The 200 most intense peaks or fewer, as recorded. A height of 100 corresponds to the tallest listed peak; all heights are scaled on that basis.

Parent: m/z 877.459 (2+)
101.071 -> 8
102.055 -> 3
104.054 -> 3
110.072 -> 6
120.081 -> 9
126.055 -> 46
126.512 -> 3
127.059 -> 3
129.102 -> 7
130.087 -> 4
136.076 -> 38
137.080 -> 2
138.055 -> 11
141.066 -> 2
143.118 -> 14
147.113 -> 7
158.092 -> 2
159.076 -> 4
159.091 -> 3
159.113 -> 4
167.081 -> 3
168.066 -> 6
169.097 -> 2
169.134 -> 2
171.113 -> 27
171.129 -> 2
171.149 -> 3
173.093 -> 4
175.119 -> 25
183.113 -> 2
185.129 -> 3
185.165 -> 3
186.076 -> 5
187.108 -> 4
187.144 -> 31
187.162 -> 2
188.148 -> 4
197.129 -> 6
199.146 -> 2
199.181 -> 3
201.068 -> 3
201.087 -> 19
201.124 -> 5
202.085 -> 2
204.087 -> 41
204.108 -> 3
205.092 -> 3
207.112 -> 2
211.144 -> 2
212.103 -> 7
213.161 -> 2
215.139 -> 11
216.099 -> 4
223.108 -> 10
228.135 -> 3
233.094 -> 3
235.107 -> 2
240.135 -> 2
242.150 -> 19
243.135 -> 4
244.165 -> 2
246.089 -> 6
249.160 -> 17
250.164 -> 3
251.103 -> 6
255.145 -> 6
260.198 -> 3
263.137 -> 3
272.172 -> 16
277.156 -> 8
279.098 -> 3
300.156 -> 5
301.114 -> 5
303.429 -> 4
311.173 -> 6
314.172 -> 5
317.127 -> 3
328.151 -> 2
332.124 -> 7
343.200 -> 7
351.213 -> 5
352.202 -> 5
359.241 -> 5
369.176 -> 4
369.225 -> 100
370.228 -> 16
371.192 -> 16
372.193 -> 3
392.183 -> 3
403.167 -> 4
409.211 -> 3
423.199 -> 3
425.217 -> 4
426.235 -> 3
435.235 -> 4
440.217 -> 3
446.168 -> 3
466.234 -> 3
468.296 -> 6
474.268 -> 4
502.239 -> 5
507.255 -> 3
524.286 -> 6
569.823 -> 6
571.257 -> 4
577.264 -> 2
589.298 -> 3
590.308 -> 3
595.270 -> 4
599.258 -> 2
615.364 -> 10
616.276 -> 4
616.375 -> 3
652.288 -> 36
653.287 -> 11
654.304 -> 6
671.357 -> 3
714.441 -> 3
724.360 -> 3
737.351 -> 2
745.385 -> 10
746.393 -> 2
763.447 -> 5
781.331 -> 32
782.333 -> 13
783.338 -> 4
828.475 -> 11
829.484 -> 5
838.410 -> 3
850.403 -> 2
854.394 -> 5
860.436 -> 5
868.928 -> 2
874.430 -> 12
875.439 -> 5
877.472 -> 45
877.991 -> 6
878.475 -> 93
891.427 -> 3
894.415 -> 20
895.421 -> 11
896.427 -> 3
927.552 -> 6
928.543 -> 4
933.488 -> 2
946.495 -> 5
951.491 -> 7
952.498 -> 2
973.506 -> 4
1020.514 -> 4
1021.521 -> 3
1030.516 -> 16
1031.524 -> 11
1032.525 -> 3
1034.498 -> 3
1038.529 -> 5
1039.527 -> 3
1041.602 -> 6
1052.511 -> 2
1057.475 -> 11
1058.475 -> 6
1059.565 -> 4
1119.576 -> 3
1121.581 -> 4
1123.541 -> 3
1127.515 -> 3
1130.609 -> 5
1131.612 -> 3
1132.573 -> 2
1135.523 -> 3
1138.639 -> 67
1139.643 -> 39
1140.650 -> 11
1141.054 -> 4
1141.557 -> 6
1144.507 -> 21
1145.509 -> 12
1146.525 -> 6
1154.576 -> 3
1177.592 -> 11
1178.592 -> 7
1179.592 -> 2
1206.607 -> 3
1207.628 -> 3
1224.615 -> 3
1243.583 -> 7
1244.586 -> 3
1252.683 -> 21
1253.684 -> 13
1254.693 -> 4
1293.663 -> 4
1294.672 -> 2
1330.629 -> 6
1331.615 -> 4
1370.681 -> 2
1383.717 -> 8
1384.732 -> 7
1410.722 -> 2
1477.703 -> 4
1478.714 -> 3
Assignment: AVAEMNPNVNVFVPPR (high, 99%)
PTMs: none; Elemental formula: C78H124N22O22S; Calculated mass: 1752.8981 Da; Intensity explained: 33%; Backbone bonds with an ion: 12 of 15; Species: Mus musculus; Specificity: one end was not made by the enzyme
Labelled peaks:
y1 175.119
y2 272.172
y3 369.225
y4 468.296
y5 615.364
y7 828.475
y8 927.552
y10 1138.639
y10(2+) 569.823
y11 1252.683
y12 1383.717
b2 171.113
b3 242.150
b4 371.192
b5 502.239
b6 616.276
y1-NH3 158.092
y2-NH3 255.145
y3-H2O 351.213
y3-NH3 352.202
a2 143.118
a4 343.200
VAE internal 300.156
PNV internal 311.173
NPNV internal 425.217
AEMN internal 446.168
PNVNV internal 524.286
PNVNVF internal 671.357
imm(E) 102.055
imm(M) 104.054
imm(F) 120.081
y3 13C 370.228
b4 13C 372.193
y7 13C 829.484
y10 13C 1139.643
y10 13C2 1140.650
y11 13C 1253.684
y11 13C2 1254.693
y12 13C 1384.732

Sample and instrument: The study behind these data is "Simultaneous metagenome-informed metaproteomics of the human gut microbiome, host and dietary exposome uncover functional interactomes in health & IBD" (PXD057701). Organisms in this study: Homo sapiens and Mus musculus. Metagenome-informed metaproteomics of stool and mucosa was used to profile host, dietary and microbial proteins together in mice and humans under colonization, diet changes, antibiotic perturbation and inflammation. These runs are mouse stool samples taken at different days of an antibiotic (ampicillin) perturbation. Protease for the digest: trypsin. Method used for fragmentation: HCD.